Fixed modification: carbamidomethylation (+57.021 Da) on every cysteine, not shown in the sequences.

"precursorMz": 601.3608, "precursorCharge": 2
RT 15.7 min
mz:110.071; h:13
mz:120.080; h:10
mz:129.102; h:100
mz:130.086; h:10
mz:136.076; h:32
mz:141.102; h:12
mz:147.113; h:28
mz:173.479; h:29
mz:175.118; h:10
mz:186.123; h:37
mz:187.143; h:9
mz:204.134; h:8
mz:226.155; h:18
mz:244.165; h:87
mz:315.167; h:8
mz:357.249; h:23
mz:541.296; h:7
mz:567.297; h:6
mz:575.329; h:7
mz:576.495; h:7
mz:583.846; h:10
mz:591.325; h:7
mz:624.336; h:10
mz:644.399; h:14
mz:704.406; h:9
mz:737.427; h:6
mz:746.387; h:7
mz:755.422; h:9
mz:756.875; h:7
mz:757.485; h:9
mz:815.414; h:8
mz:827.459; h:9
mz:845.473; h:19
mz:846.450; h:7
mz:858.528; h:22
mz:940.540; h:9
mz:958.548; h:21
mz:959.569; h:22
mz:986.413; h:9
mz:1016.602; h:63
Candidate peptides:
1. GKGTTITSVLPK (99%)
Modified residues: none
Chemical formula: C53H96N14O17
Intensity explained: 67%
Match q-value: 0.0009
Neutral mass: 1200.707 Da
Order not fixed by the main ion series: G1-K2, T7-V9
Fragment matches: 147.11 = y1, 244.17 = y2, 357.25 = y3, 644.40 = y6, 757.49 = y7, 858.53 = y8, 959.57 = y9, 1016.60 = y10, 186.12 = b2, 845.47 = b9, 958.55 = b10, 129.10 = y1-H2O, 130.09 = y1-NH3, 226.16 = y2-H2O, 541.30 = b6-NH3, 827.46 = b9-H2O, 940.54 = b10-H2O

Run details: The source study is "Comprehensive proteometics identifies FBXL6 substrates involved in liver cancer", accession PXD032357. The sample was obtained from Mus musculus. Experimental condition: material: liver tissue; health: normal tissue. Protein digestion was performed with trypsin. Setup: Orbitrap Fusion, HCD.